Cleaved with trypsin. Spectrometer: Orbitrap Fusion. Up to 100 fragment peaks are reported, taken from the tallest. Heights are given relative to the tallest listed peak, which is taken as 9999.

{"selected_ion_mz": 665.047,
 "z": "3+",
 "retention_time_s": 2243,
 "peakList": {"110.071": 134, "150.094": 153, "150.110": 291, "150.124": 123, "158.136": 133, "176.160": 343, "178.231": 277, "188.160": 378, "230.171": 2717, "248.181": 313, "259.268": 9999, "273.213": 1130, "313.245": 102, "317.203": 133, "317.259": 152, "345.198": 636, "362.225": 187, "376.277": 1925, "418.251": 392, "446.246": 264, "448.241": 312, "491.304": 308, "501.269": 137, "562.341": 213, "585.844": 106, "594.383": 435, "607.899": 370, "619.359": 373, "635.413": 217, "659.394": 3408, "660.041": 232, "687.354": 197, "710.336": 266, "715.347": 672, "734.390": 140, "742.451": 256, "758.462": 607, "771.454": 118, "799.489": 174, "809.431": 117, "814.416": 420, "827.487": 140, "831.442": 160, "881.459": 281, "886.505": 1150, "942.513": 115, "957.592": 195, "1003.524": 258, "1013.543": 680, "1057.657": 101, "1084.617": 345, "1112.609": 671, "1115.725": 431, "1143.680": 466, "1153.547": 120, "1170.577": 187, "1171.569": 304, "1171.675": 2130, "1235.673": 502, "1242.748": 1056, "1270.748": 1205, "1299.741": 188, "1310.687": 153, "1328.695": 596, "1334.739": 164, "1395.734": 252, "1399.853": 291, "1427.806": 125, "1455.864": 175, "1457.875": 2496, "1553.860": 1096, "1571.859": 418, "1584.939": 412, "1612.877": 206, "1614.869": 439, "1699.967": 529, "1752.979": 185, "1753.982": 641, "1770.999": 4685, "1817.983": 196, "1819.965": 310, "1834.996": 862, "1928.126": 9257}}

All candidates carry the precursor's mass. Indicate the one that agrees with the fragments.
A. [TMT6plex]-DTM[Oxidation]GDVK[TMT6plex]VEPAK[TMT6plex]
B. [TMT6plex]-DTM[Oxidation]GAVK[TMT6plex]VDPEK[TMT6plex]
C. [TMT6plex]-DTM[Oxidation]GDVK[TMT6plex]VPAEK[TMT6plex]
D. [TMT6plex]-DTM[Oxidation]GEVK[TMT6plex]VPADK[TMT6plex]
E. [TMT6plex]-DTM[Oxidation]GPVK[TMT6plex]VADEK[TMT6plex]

Select D ([TMT6plex]-DTM[Oxidation]GEVK[TMT6plex]VPADK[TMT6plex]). Matched b and y ions stand at 4 for A, 4 for B, 4 for C, 12 for D and 4 for E.

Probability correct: 99%
Fragment assignments:
659.394 → y4
230.171 → intact tag
1171.675 → b7-CH4SO
376.277 → y1
1270.748 → b8-CH4SO
1553.860 → b11-CH4SO
715.347 → b5-CH4SO
345.198 → b1
758.462 → y5
1235.673 → b7
1115.725 → y6
814.416 → b6-CH4SO
1584.939 → y11-CH4SO
418.251 → a2
607.899 → y7++
491.304 → y2
446.246 → b2
562.341 → y3
1334.739 → b8
317.203 → a1
809.431 → b11++